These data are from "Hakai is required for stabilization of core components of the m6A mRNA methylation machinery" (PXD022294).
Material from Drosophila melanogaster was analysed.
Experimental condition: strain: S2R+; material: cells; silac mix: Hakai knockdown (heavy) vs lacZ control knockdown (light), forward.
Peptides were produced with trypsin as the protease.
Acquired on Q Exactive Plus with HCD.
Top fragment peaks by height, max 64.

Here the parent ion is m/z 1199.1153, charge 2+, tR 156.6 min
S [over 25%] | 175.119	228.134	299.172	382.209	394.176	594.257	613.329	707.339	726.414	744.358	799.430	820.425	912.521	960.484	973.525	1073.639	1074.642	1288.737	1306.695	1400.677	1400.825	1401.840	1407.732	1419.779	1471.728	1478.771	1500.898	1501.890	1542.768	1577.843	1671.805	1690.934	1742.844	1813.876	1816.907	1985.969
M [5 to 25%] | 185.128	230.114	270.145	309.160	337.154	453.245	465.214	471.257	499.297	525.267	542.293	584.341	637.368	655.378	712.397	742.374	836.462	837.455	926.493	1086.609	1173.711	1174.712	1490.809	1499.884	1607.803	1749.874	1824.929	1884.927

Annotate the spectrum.
y5 (613.329), y7 (799.430), y15 (1742.844), b3 (299.172), y13 (1542.768), y14 (1671.805), y12 (1471.728), y16 (1813.876), y8 (912.521), y12-CH4SO (1407.732), b8 (726.414), y13-CH4SO (1478.771), y18 (1985.969), b2 (228.134), y17 (1884.927), b7 (655.378), y6 (712.397), b6 (584.341), y16-CH4SO (1749.874), b10 (926.493), b7-H2O (637.368), y14-CH4SO (1607.803)

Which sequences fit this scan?
INALTAAAEAAC[Nethylmaleimide]M[Oxidation]ILSVDETIK[Label:13C(6)15N(2)]
Confidence: confident
Runners-up: none in contention